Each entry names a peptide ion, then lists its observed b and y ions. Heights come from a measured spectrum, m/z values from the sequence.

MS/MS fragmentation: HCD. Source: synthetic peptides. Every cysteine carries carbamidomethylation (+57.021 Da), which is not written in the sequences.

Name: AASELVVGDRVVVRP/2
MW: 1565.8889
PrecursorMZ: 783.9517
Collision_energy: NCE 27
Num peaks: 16
116.071 33 y1
359.156 3 b4
371.240 3 y3
449.267 4 y8^2
470.309 4 y4
472.240 9 b5
571.309 14 b6
604.877 24 y11^2
712.915 6 y13^2
725.478 24 y6
726.420 100 b14^2
842.425 9 b9
897.526 3 y8
1097.595 4 b11
1196.663 5 b12
1295.732 6 b13

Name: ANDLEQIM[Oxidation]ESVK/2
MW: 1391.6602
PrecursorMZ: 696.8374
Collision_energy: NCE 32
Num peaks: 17
147.113 11 y1
186.087 32 b2
246.181 4 y2
301.114 100 b3
333.213 14 y3
414.198 7 b4
462.256 12 y4
543.241 5 b5
546.784 1 y9^2
609.291 29 y5
671.299 3 b6
722.375 25 y6
784.384 2 b7
850.434 32 y7
979.477 46 y8
1092.561 12 y9
1207.588 12 y10

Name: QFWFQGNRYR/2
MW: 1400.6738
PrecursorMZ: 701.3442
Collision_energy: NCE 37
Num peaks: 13
175.119 92 y1
276.134 100 b2
338.182 43 y2
462.214 57 b3
470.741 26 y7^2
563.781 44 y8^2
614.288 7 b9^2
637.315 53 y9^2
665.348 26 y5
793.406 22 y6
940.475 34 y7
1064.506 26 b8
1126.554 31 y8

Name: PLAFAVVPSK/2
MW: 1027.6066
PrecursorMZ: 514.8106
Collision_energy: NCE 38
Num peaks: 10
147.113 59 y1
211.144 67 b2
234.145 18 y2
282.181 31 b3
331.198 100 y3
430.266 15 y4
500.287 12 b5
599.355 12 b6
600.372 8 y6
818.477 7 y8

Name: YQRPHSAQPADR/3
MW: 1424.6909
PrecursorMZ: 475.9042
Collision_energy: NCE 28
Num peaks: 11
175.119 25 y1
341.675 21 b5^2
361.183 12 y3
385.191 27 b6^2
420.709 43 b7^2
458.236 100 y4
484.738 50 b8^2
567.792 17 y10^2
586.294 21 y5
631.821 22 y11^2
657.331 18 y6

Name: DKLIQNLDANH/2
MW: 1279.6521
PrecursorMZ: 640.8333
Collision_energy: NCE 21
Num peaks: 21
156.077 100 y1
244.129 60 b2
270.120 21 y2
341.157 56 y3
342.159 5 y6^2
357.213 62 b3
456.184 42 y4
470.297 78 b4
519.272 11 y9^2
569.268 20 y5
583.320 51 y10^2
598.356 23 b5
683.311 67 y6
712.399 9 b6
811.369 82 y7
825.483 16 b7
924.453 81 y8
940.510 38 b8
1011.547 15 b9
1037.537 69 y9
1125.590 43 b10

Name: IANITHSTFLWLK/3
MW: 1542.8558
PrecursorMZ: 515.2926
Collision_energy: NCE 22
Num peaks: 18
147.113 2 y1
185.128 26 b2
260.197 2 y2
299.171 4 b3
325.685 1 b6^2
369.201 1 b7^2
446.276 1 y3
516.287 17 y8^2
559.360 1 y4
566.811 11 y9^2
623.353 8 y10^2
680.375 99 y11^2
706.429 2 y5
715.893 100 y12^2
807.476 1 y6
894.508 3 y7
1031.567 1 y8
1132.615 1 y9

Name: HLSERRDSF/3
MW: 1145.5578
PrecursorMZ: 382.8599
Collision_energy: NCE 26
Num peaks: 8
166.086 10 y1
251.150 14 b2
253.118 6 y2
340.677 15 y5^2
447.731 8 b7^2
448.715 42 y7^2
467.225 5 b4
505.257 100 y8^2